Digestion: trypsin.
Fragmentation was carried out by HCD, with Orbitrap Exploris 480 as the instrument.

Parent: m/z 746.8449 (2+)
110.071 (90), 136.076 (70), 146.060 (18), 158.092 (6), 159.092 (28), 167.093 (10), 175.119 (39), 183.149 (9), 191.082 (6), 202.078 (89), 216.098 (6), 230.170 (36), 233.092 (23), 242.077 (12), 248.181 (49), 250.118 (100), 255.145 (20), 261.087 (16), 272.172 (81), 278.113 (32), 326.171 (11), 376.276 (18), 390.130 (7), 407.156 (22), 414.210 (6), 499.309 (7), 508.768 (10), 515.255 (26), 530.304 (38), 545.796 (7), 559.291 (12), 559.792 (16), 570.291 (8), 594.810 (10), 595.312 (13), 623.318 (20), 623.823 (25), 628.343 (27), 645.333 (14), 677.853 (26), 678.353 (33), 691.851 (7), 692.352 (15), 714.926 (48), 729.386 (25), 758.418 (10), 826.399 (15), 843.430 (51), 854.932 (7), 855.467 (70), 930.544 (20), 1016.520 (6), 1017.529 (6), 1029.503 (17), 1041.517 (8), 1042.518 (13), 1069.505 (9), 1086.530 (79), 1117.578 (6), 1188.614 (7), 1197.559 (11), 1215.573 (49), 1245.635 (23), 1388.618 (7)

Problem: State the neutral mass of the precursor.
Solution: 1491.675 Da, obtained as 2 × (m/z − 1.00728).

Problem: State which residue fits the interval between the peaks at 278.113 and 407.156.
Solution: Peak-to-peak difference 129.043; matches glutamate (E), residue mass 129.043.

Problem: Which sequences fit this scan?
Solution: NYEGWNTINEPR
How sure: 0.99
Could also be: none found

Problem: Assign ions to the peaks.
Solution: 136.076 = imm(Y); 158.092 = y1-NH3; 159.092 = imm(W); 175.119 = y1; 216.098 = int. NT; 250.118 = a2; 255.145 = y2-NH3; 261.087 = b2-NH3; 272.172 = y2; 278.113 = b2; 390.130 = b3-NH3; 407.156 = b3; 515.255 = y4; 628.343 = y5; 729.386 = y6; 826.399 = y7-NH3; 843.430 = y7; 1029.503 = y8; 1069.505 = y9-NH3; 1086.530 = y9; 1197.559 = y10-H2O; 1215.573 = y10

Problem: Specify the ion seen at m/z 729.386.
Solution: The signal at m/z 729.386 is annotated y6: the last 6 residues (TINEPR), charge 1+.

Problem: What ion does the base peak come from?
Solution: Assignment for m/z 250.118: a2, i.e. the first 2 residues (NY), charge 1+, minus CO.